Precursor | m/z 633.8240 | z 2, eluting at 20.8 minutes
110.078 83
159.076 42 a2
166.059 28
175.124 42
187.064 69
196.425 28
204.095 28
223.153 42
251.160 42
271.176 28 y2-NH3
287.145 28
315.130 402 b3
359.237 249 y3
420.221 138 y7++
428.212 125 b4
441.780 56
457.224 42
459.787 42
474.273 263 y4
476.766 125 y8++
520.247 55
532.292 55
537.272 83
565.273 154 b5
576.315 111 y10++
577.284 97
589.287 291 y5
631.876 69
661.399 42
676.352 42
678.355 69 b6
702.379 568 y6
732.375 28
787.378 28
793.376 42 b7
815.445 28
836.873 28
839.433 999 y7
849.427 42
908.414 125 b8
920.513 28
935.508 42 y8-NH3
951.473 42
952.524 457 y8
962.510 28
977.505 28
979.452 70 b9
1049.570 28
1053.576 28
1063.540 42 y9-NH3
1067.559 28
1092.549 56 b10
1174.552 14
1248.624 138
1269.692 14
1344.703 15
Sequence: DAQLHLDDALR
Conf.: high, 99%
PTMs: none
Elemental formula: C53H87N17O19
Intensity explained: 74%
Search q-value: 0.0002
Precursor neutral mass: 1265.633 Da

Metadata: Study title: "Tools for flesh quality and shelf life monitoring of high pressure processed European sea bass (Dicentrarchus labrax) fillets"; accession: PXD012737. Species: Dicentrarchus labrax. Recorded for this sample: run type: pooled QC. Proteolytic enzyme: trypsin. Note that the instrument was TripleTOF 5600.